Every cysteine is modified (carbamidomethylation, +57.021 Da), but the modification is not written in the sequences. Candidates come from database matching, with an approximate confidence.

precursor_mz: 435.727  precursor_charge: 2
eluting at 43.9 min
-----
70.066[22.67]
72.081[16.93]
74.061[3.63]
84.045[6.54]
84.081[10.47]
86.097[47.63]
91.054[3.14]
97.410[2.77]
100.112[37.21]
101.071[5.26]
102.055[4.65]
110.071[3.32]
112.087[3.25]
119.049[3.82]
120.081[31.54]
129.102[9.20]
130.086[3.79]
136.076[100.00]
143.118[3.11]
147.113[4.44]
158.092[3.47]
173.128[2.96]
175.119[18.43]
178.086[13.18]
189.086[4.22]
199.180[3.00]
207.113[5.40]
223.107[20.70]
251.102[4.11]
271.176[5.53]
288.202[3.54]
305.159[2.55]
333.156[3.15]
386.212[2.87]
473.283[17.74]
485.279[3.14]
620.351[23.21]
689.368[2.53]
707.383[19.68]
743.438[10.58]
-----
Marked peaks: {"175.119": "y1 +R", "288.202": "y2 +L", "473.283": "y4 +GQ", "620.351": "y5 +F", "707.383": "y6 +S", "251.102": "b2 +YS", "158.092": "y1-NH3", "271.176": "y2-NH3", "689.368": "y6-H2O", "223.107": "a2", "333.156": "int. FGQ", "84.045": "Q-NH3 immonium", "86.097": "L/I immonium", "101.071": "Q immonium", "112.087": "R-NH3 immonium", "120.081": "F immonium", "136.076": "Y immonium"}
Sequence: YSFGQLR
Confidence: high
Elemental formula: C40H59N11O11; Calculated monoisotopic mass: 869.4396 Da; Bonds covered: 5 of 6; Observed mass: 869.439 Da; Order taken from the database: G4-Q5

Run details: Protein digestion was performed with trypsin. The peptide ions were fragmented by HCD; the mass spectrometer was Q Exactive.